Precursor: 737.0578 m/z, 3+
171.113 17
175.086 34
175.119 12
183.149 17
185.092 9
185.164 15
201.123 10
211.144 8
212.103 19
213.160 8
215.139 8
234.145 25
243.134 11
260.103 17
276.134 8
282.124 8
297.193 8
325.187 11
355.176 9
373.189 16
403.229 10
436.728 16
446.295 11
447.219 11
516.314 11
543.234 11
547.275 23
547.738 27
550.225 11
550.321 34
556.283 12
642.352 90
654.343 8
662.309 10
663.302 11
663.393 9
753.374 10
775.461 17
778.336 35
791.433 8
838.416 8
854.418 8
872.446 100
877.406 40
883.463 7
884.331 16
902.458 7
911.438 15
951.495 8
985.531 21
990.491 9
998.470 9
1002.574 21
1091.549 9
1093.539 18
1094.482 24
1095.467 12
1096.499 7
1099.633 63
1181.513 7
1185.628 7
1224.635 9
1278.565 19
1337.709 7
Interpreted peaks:
y1 +R	175.12
y6	662.31
y8 +PL	872.45
y8++	436.73
y9 +L	985.53
b4	543.23
b6 +PL	753.37
b7 +T	854.42
b8 +G	911.44
b10++ +LS	556.28
b11 +L	1224.64
b8-H2O++	447.22
b10-H2O	1093.54
b10-H2O++	547.28
Ranking:
* C[Propionamide]RPDPLTGLSLLPLSEEAAR	almost certain, 99%
Elemental formula: C95H161N27O31S
Precursor mass error: -2.6 ppm
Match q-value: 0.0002
Taxon: Bos taurus
Measured neutral mass: 2208.152 Da
Termini: one end was not made by the enzyme
Residues whose order the peaks leave open: C1-D4, P5-L6, L9-S10, P13-L14, S15-A19

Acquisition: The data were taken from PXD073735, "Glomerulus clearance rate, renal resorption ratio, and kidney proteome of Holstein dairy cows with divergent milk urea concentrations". Sample from Bos taurus. The sample: strain: German Holstein; material: kidney cortex and medulla; medium: total mixed ration, 15% crude protein. Cleavage enzyme: trypsin. These spectra were measured on Q Exactive HF.